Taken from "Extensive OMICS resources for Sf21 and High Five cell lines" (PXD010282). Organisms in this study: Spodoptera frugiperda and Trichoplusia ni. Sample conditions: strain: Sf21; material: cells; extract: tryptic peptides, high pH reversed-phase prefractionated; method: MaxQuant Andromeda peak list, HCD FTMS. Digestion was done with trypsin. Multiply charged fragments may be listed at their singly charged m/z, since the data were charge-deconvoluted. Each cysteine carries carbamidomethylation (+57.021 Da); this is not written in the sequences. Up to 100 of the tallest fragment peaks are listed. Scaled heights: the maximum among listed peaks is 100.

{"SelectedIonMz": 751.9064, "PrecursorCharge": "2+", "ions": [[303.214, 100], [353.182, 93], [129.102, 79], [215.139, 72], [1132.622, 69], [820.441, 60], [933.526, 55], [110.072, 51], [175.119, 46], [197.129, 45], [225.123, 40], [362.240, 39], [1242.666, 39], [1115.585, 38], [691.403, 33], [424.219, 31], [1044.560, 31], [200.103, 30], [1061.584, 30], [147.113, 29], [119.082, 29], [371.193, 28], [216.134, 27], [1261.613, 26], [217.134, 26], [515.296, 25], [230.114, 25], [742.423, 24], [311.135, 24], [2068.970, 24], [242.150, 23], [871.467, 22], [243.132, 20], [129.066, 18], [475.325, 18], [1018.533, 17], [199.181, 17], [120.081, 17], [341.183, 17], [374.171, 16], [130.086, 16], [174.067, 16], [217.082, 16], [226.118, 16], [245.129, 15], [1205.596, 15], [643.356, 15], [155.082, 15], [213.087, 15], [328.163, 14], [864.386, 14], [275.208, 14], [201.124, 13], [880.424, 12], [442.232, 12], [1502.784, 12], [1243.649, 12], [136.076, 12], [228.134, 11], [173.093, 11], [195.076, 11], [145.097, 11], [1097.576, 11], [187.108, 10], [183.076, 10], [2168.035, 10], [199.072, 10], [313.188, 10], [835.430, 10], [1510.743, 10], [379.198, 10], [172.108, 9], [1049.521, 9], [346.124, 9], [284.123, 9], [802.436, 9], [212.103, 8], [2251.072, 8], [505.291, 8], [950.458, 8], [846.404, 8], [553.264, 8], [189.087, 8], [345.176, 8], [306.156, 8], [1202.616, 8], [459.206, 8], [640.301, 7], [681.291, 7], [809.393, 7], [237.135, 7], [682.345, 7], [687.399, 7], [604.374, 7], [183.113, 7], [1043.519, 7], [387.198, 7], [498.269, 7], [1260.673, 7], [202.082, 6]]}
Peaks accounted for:
129.102: y1-H2O
130.086: y1-NH3
147.113: y1
215.139: a2
225.123: b2-H2O
243.132: b2
275.208: y2
313.188: internal-LQA
328.163: internal-QAQ
346.124: internal-ESE
353.182: b3-H2O
362.240: y3
371.193: b3
424.219: b4-H2O
442.232: b4
459.206: internal-IESE
475.325: y4
553.264: b5-NH3
691.403: y6
802.436: y7-H2O
820.441: y7
933.526: y8
1044.560: y9-NH3
1061.584: y9
1115.585: y10-NH3
1132.622: y10
1242.666: y11-H2O
1243.649: y11-NH3
1260.673: y11
Candidate peptides:
- ELQAQIESEISKK, firm, 99%
PTMs: none
Intensity explained: 45%
Bonds covered: 10 of 12
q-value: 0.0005